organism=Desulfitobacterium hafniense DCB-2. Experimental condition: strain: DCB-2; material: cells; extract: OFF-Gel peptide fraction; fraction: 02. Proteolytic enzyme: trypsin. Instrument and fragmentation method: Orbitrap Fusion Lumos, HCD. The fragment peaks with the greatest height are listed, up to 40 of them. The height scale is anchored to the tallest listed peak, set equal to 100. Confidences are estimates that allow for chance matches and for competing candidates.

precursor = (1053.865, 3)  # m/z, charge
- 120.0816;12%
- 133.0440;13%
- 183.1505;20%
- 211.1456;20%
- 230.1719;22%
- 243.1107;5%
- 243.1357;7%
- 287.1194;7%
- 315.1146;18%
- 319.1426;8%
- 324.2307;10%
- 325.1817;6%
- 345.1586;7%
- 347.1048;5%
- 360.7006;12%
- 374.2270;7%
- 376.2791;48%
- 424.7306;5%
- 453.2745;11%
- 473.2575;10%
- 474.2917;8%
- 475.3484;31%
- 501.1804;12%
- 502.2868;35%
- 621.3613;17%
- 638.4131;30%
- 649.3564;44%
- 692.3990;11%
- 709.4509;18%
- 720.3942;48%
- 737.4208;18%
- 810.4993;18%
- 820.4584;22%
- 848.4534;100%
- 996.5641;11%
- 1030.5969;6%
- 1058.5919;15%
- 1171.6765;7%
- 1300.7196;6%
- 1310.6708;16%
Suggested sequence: [+229.1629]-GSQFAQPLLEFNGAC[+57.0215]PGC[+57.0215]GETAYVK[+229.1629], 99%
Modifications: a TMT 6/10/11-plex tag on the N-terminus, carbamidomethylation on C15, carbamidomethylation on C18 and a TMT 6/10/11-plex tag on K25 | Chemical formula: C134[13C]8H217N33[15N]2O42S2 | Theoretical neutral mass: 3158.5571 Da | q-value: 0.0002 | Protein: Pyruvate:ferredoxin oxidoreductase (Dhaf_0054, B8FY18) | Residues: 800-824 | Species: Desulfitobacterium hafniense | Order not shown by the fragments: G1-S2, P7-L8, F11-C15, P16-C18, G19-E20
Peak identities:
376.2791	y1+ +K[+229.1629]
475.3484	y2+ +V
638.4131	y3+ +Y
709.4509	y4+ +A
810.4993	y5+ +T
996.5641	y7+ +GE
1310.6708	y10+ +PGC[+57.0215]
374.2270	b2+ +[+229.1629]-GS
502.2868	b3+ +Q
649.3564	b4+ +F
720.3942	b5+ +A
848.4534	b6+ +Q
1058.5919	b8+ +PL
1171.6765	b9+ +L
1300.7196	b10+ +E
474.2917	a3+
621.3613	a4+
692.3990	a5+
820.4584	a6+
1030.5969	a8+
183.1505	int PL-CO
211.1456	int PL
243.1107	int NGA
243.1357	int LE
315.1146	int C[+57.0215]PG
319.1426	int FNG
324.2307	int PLL
347.1048	int C[+57.0215]GE
453.2745	int PLLE
501.1804	int PGC[+57.0215]GE
120.0816	immonium F
133.0440	immonium C(cam)
230.1719	cleaved tag